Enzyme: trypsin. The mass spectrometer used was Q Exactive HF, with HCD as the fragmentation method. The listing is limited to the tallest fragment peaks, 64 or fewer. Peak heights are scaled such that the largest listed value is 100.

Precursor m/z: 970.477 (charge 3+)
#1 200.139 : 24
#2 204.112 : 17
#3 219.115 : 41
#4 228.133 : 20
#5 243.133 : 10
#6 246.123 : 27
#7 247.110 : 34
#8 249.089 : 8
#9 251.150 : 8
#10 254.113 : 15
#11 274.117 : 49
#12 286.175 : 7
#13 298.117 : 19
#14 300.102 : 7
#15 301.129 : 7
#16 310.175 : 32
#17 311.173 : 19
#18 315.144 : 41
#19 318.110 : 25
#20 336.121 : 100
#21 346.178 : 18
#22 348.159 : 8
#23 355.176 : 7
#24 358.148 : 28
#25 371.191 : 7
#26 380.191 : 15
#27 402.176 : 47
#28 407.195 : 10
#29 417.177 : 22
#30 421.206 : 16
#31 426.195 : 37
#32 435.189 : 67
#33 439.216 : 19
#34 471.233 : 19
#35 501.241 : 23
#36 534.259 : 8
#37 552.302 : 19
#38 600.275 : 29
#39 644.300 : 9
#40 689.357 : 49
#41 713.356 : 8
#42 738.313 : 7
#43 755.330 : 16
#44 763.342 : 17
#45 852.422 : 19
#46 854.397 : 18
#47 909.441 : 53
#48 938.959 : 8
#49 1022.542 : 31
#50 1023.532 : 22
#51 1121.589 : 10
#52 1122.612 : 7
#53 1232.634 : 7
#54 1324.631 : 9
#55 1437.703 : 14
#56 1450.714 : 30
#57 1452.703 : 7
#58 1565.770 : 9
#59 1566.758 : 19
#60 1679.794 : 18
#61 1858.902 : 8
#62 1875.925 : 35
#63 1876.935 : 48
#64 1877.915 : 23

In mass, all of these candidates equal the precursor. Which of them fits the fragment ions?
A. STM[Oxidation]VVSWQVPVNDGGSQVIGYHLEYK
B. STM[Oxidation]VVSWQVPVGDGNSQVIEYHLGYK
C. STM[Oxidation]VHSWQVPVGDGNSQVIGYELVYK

A

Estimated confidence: secure
Fragment matches: y(2) (310.175), y(3) (439.216), y(4) (552.302), y(5) (689.357), y(6) (852.422), y(7) (909.441), y(8) (1022.542), y(9) (1121.589), y(13) (1450.714), y(14) (1565.770), y(15) (1679.794), y(17) (1875.925), b(3) (336.121), b(4) (435.189), b(5) (534.259), y(3)-H2O (421.206), y(10)-NH3 (1232.634), y(17)-NH3 (1858.902), b(3)-H2O (318.110), b(4)-CH4SO (371.191), b(4)-H2O (417.177), b(14)-CH4SO (1452.703), a(4) (407.195), internal QV-CO (200.139), internal M[Oxidation]V-CO (219.115), internal QV (228.133), internal LE (243.133), internal SW-CO (246.123), internal M[Oxidation]V (247.110), internal TM[Oxidation] (249.089), internal HL (251.150), internal SW (274.117), internal VVS (286.175), internal YH (301.129), internal PVN (311.173), internal WQ (315.144), internal M[Oxidation]VV (346.178), internal TM[Oxidation]V (348.159), internal GYH (358.148), internal HLE (380.191), internal SWQ (402.176), internal PVND (426.195), internal IGYH (471.233), internal VSWQ (501.241), y(17) isotope (1876.935)